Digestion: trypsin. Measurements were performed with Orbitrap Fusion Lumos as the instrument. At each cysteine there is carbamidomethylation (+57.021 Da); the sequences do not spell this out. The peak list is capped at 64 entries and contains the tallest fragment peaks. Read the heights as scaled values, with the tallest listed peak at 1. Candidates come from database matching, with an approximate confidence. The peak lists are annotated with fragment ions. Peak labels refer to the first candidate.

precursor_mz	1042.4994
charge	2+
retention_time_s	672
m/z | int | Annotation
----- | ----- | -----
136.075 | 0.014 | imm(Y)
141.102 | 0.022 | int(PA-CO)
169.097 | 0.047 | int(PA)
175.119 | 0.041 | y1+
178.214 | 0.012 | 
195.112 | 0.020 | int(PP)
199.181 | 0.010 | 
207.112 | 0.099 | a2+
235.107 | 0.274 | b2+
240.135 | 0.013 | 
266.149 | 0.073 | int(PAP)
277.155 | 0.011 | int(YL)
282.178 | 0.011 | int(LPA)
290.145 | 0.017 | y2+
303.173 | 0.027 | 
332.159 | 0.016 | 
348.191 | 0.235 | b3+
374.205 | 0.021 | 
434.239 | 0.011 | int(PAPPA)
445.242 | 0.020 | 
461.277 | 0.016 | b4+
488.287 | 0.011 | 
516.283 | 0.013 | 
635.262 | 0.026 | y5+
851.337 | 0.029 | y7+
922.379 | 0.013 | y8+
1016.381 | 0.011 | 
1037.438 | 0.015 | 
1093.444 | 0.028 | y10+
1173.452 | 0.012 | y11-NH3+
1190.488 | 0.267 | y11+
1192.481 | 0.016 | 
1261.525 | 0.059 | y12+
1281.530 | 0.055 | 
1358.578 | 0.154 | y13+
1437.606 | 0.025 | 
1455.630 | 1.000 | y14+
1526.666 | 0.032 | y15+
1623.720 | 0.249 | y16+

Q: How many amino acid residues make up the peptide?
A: A total of 20 residues.

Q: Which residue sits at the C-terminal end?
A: R, that is, arginine.

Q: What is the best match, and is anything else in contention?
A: AYLLPAPPAPGNASESEEDR, probability 99%

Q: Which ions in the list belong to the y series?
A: y1, y2, y5, y7, y8, y10, y11, y12, y13, y14, y15 and y16.

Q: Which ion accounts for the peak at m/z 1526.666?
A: Peak at m/z 1526.666, assigned y15+: the last 15 residues (APPAPGNASESEEDR), charge 1+.

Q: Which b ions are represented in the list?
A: b2, b3 and b4.

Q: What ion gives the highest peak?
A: You are looking at y14+ at m/z 1455.630, which corresponds to the last 14 residues (PPAPGNASESEEDR), charge 1+.